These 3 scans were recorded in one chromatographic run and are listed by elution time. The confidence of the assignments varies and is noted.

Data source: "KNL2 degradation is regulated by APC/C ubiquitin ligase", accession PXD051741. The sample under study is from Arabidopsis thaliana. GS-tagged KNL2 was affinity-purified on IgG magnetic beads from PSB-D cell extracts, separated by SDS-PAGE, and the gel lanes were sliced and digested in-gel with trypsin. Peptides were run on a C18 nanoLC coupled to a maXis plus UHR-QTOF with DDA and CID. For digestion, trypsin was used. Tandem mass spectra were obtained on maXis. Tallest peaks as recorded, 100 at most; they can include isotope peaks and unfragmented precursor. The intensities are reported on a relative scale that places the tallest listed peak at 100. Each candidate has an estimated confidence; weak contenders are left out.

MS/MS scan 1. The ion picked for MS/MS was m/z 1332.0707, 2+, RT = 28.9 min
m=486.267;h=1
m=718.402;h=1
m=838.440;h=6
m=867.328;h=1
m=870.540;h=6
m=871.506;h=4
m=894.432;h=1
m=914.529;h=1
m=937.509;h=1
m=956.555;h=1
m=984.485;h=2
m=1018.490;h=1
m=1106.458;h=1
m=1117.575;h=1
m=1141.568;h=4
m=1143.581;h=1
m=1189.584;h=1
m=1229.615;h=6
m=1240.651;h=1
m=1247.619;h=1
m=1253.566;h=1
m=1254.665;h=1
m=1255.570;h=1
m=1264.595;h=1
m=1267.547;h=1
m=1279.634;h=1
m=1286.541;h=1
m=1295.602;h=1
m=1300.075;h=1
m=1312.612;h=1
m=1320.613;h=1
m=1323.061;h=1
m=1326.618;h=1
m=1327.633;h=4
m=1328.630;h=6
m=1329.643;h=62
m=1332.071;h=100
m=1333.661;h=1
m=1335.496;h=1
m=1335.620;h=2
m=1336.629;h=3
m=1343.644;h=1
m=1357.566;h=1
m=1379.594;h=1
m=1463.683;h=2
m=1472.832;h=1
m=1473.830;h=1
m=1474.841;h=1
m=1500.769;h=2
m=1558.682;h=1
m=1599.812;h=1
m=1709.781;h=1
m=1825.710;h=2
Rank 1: M[+15.9949]YQGGEAGGPAAGGM[+15.9949]DEDVPPSAGGAGPK
Probability correct: 60%
Other contenders: none found
Fragment ions: y6 at 486.267 | y10 at 838.440 | b9 at 867.328 | y11 at 937.509 | b12 at 1106.458 | parent-CH4SO^2 at 1300.075 | parent-H2O^2 at 1323.061 | parent^2 at 1332.071 | b19 at 1825.710

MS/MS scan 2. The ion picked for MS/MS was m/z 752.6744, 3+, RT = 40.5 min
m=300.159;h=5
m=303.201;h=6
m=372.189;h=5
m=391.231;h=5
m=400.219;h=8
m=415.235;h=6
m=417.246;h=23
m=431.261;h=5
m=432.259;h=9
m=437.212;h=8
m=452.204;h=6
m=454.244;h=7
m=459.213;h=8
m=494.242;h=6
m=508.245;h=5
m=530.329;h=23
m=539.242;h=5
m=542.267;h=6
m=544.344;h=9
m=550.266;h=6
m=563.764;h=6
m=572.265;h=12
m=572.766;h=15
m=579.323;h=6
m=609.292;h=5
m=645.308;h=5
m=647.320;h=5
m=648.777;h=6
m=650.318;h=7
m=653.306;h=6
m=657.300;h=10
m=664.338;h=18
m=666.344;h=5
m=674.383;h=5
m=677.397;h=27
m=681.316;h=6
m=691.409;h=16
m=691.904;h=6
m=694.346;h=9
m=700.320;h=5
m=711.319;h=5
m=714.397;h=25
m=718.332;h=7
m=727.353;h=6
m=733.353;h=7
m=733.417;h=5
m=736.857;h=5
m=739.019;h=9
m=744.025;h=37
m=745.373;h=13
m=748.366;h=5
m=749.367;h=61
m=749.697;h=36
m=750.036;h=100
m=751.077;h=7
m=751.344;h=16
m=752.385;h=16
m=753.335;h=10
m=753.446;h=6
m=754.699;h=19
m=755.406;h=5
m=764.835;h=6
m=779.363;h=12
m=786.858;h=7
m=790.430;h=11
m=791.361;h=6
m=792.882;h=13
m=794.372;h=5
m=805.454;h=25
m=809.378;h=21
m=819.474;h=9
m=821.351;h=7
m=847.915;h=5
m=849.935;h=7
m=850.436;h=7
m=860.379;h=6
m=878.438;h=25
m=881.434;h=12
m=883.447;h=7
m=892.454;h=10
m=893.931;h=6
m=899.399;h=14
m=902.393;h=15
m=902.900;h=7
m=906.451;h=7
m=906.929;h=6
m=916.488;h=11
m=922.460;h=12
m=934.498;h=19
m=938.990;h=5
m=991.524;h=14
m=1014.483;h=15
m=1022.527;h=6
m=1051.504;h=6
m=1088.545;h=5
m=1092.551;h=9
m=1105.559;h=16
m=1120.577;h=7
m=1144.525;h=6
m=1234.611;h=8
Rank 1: ASVNSPTASQM[+15.9949]DELDDFSIGR
Probability correct: 90%
Other contenders: none found
Precursor error: +0.1 ppm | Matched intensity: 12%
Fragment ions: b4 at 372.189 | y4-NH3 at 415.235 | y4 at 432.259 | b5 at 459.213 | b6-NH3 at 539.242 | y5 at 579.323 | y11-NH3^2 at 648.777 | y11^2 at 657.300 | y6 at 694.346 | b8-NH3 at 711.319 | y13^2 at 764.835 | y7-H2O at 791.361 | y7 at 809.378 | y16^2 at 899.399 | y8 at 922.460 | y9 at 1051.504

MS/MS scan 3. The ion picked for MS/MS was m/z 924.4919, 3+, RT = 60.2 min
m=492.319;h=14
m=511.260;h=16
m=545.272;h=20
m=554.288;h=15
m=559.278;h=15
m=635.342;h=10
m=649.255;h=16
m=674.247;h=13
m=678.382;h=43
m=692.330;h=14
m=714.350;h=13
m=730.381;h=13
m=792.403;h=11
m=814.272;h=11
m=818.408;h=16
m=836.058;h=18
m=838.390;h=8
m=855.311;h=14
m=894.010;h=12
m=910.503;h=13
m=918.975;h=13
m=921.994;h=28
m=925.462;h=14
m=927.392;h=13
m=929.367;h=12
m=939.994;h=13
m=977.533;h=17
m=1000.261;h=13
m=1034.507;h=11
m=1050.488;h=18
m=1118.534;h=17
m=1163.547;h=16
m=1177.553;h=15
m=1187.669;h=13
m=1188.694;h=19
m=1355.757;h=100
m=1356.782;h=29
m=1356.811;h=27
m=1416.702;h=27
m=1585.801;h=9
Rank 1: VGQM[+15.9949]LSIQDESLVPAPILNALEYVR
Probability correct: 60%
Other contenders: none found
Fragment ions: b5 at 545.272 | y12^2 at 678.382 | y8 at 977.533 | y10 at 1187.669 | y12 at 1355.757 | b13 at 1416.702